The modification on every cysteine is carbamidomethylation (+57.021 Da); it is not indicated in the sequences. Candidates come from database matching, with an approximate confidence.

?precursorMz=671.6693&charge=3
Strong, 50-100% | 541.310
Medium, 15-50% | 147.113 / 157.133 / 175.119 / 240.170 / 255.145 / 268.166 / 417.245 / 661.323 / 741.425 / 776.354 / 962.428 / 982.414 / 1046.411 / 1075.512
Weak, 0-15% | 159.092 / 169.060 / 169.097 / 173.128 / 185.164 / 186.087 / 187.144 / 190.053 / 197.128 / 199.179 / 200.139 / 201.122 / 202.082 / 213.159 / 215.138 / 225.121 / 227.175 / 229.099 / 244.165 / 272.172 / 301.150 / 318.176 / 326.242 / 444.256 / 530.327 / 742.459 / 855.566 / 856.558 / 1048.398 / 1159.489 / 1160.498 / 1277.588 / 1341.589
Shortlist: {"[Acetyl]-M[Oxidation]DERPETELISIPATPR": "confident, 99%"}
Modifications: acetylation on the N-terminus and oxidation on M1; Formula: C85H141N23O31S; Matched intensity: 41%; Bonds covered: 8 of 16; Observed mass: 2011.986 Da; Residues whose order the peaks leave open: D2-E8, S11-I12, A14-T15
Ion assignments: 541.310 -> y5, 1046.411 -> b8, 741.425 -> y7, 175.119 -> y1, 255.145 -> y2-NH3, 982.414 -> b8-CH4SO, 1160.498 -> b9 13C, 1159.489 -> b9, 444.256 -> y4, 190.053 -> b1, 272.172 -> y2, 1341.589 -> b11-H2O

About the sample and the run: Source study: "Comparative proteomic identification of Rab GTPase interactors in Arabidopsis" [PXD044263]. The sample derives from Arabidopsis thaliana. The sample: strain: Col-0; material: roots; treatment: naphthyl acetic acid; dose: 5 µM; time: 3 days after treatment (17 days growth); medium: 0.3x Murashige and Skoog, 1% sucrose, liquid; extract: anti-GFP co-immunoprecipitation of crosslinked microsomes. Protease for the digest: trypsin. The peptides were measured on Q Exactive.